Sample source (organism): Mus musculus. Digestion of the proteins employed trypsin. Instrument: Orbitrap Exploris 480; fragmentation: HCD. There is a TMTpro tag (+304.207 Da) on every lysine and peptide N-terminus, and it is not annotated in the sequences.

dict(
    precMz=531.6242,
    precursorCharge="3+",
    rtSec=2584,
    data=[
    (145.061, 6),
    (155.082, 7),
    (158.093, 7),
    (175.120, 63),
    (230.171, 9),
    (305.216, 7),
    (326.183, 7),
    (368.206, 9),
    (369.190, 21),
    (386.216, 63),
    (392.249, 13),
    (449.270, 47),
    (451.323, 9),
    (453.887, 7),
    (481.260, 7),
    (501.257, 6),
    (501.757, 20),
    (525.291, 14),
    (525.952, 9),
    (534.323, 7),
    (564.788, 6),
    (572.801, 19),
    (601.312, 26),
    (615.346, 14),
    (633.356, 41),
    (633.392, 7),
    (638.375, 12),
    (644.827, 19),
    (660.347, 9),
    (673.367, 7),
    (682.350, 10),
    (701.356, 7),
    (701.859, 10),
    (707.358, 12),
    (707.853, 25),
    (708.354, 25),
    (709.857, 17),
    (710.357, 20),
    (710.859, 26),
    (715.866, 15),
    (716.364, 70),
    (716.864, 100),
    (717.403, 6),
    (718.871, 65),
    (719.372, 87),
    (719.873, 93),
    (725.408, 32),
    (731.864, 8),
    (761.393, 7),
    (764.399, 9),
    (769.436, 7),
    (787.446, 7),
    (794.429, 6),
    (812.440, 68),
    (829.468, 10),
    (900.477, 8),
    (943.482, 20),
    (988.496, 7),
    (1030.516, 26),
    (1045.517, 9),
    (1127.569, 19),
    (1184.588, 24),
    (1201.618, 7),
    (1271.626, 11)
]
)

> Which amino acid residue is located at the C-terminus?
R, arginine.

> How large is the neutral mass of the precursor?
Subtract 1.00728 from the m/z and multiply the result by 3: 1591.851 Da.

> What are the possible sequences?
SGPSMSSLRPNR
P(correct): 0.99
Other contenders: none close

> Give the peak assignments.
y7-NH3 at 812.440 | y1 at 175.120 | y3 at 386.216 | b2 at 449.270 | b4 at 633.356 | y6-NH3 at 725.408 | y9-NH3 at 1030.516 | y11(2+) at 601.312 | y11-NH3 at 1184.588 | y3-NH3 at 369.190 | y8-NH3 at 943.482 | y10(2+) at 572.801 | y10-NH3 at 1127.569 | y4-NH3 at 525.291 | b4-H2O at 615.346 | b1 at 392.249 | y5-NH3 at 638.375 | b11-NH3(2+) 13C at 701.859 | y7 at 829.468 | precursor-NH3(3+) at 525.952 | y3-H2O at 368.206 | b5 at 764.399 | whole tag at 305.216 | y1-NH3 at 158.093 | b11-NH3(2+) at 701.356 | internal GP at 155.082 | y11 at 1201.618

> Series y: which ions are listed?
y1, y3, y7, y10 and y11.

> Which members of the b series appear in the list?
b1, b2, b4 and b5.

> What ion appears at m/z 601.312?
m/z 601.312 is y11(2+): the last 11 residues (GPSMSSLRPNR), charge 2+.